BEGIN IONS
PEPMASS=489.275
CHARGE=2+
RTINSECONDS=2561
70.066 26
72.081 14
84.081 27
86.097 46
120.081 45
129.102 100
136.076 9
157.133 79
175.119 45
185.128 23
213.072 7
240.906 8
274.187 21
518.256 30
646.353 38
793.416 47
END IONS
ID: ALFKDEVR
ID confidence: 0.99
Elemental formula: C44H72N12O13; Measured neutral mass: 976.535 Da; Stretches of unproven order: A1-L2, D5-E6
Annotated peaks:
* 175.119 = y1
* 274.187 = y2
* 518.256 = y4
* 646.353 = y5
* 793.416 = y6
* 185.128 = b2
* 157.133 = a2
* 72.081 = Imm-V
* 84.081 = Imm-K-NH3
* 86.097 = Imm-L/I
* 120.081 = Imm-F

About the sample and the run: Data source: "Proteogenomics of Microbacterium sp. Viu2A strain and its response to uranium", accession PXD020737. The sample derives from Microbacterium sp. Conditions of this sample: strain: Viu2A. Enzyme used for proteolysis: trypsin. Which instrument? Q Exactive HF.